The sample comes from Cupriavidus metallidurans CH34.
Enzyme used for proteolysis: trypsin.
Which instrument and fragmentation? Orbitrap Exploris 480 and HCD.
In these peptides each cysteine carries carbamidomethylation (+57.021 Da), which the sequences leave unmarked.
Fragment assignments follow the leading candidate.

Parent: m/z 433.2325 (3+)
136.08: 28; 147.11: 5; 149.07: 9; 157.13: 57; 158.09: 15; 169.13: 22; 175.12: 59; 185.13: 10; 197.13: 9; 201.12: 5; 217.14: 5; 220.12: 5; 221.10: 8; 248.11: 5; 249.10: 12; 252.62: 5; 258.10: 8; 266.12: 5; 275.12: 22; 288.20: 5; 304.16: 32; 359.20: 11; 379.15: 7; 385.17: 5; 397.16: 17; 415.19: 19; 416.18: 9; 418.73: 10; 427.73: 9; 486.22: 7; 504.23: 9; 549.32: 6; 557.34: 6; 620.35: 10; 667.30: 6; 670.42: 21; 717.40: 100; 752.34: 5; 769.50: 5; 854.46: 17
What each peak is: 157.13 = a(2); 158.09 = y(1)-NH3; 175.12 = y(1); 185.13 = b(2); 266.12 = int QH; 288.20 = y(2); 359.20 = y(6)^2+; 397.16 = int MQH; 427.73 = y(7)^2+; 620.35 = y(5); 717.40 = y(6); 854.46 = y(7)
Rank 1: ALMQHPAFNLR, probability 0.99
Formula: C58H92N18O14S
Calculated mass: 1296.6761 Da
Precursor error: -0.3 ppm
Intensity explained: 52%
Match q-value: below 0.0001
Protein match: Aminopeptidase N (pepN, Q1LQ14)
Species: Cupriavidus metallidurans
Precursor neutral mass: 1296.676 Da
Order taken from the database: A1-L2, M3-Q4, A7-N9